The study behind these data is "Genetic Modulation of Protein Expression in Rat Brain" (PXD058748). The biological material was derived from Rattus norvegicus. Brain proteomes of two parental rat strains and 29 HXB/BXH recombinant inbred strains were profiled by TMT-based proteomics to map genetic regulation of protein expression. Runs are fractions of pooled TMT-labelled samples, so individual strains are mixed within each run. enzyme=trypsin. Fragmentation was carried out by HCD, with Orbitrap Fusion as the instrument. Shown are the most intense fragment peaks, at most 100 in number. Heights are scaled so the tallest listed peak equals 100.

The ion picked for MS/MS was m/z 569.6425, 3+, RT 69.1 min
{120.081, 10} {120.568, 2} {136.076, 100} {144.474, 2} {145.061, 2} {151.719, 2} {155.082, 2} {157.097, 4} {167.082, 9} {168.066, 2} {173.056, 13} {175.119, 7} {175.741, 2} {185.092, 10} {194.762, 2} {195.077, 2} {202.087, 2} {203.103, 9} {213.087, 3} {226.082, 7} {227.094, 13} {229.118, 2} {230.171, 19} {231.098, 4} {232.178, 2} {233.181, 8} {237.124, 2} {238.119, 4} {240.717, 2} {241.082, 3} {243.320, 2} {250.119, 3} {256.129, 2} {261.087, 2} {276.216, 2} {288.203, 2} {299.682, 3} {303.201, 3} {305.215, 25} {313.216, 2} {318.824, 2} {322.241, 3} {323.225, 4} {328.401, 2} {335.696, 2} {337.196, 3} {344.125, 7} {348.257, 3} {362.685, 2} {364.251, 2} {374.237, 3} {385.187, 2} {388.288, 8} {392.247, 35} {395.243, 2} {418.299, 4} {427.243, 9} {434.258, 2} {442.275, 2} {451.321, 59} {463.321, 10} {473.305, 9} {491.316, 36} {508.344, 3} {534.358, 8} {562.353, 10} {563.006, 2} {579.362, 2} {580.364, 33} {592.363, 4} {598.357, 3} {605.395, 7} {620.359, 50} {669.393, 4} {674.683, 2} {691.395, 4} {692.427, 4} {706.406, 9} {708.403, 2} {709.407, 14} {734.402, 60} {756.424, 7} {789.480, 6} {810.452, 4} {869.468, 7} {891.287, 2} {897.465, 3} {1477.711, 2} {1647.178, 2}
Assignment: [TMTpro]-SVENYTEEK[TMTpro] (high)
PTMs: a TMTpro tag on the N-terminus and a TMTpro tag on K9 | Precursor mass error: +2.2 ppm | Explained intensity: 65% | Bond coverage: 8 of 8 | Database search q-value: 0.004 | Organism: Rattus norvegicus | Order not shown by the fragments: none
Interpreted peaks:
451.321 → y1
580.364 → y2
709.407 → y3
810.452 → y4
392.247 → b1
491.316 → b2
620.359 → b3
734.402 → b4
897.465 → b5
562.353 → y2-H2O
691.395 → y3-H2O
473.305 → b2-H2O
364.251 → a1
463.321 → a2
592.363 → a3
706.406 → a4
869.468 → a5
203.103 → internal-TE-CO
213.087 → internal-TE-H2O
229.118 → internal-VE
231.098 → internal-TE
136.076 → imm Y
305.215 → whole tag